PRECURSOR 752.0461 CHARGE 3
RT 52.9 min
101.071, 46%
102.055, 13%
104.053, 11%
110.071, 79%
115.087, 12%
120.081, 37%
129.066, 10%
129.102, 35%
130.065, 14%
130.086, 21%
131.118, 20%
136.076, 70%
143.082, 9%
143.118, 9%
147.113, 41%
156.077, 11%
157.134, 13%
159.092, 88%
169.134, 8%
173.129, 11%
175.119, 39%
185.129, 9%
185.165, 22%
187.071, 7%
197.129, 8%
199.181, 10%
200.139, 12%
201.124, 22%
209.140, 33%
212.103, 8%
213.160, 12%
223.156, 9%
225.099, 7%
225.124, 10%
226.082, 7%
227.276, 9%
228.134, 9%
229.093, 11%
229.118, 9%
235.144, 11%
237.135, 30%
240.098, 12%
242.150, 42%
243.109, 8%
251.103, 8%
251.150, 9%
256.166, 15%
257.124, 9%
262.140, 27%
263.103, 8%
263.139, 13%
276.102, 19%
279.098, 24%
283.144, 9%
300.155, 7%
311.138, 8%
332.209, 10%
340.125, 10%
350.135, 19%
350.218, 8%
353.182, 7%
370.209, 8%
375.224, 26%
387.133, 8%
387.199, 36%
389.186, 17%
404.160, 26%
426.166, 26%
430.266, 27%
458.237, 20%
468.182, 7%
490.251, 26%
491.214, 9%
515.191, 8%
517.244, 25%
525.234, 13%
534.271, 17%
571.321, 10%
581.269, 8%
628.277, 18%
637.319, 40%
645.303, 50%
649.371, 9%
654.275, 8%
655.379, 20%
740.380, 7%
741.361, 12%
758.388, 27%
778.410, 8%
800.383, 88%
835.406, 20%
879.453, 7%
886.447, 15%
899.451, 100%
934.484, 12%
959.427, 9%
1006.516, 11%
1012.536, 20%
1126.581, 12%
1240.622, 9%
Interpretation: LQM(ox)QQLQQNNIVYFDLDK
Confidence in the match: almost certain, 99%
Precursor mass error: +2.9 ppm
Backbone bonds with an ion: 16 of 17
Peak annotations:
- 101.071: immonium Q
- 104.053: immonium M
- 120.081: immonium F
- 129.102: y(1)-H2O
- 130.086: y(1)-NH3
- 136.076: immonium Y
- 147.113: y(1)
- 225.124: b(2)-NH3
- 242.150: b(2)
- 262.140: y(2)
- 370.209: internal QQL
- 375.224: y(3)
- 389.186: b(3)
- 404.160: internal QM(ox)Q
- 426.166: internal YFD
- 490.251: y(4)
- 491.214: internal FDLD
- 517.244: b(4)
- 525.234: internal VYFD
- 628.277: b(5)-NH3
- 637.319: y(5)
- 645.303: b(5)
- 740.380: b(6)-H2O
- 741.361: b(6)-NH3
- 758.388: b(6)
- 800.383: y(6)
- 886.447: b(7)
- 899.451: y(7)
- 1012.536: y(8)
- 1126.581: y(9)
- 1240.622: y(10)

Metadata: Digestion of the proteins employed trypsin. Peptides were fragmented with HCD.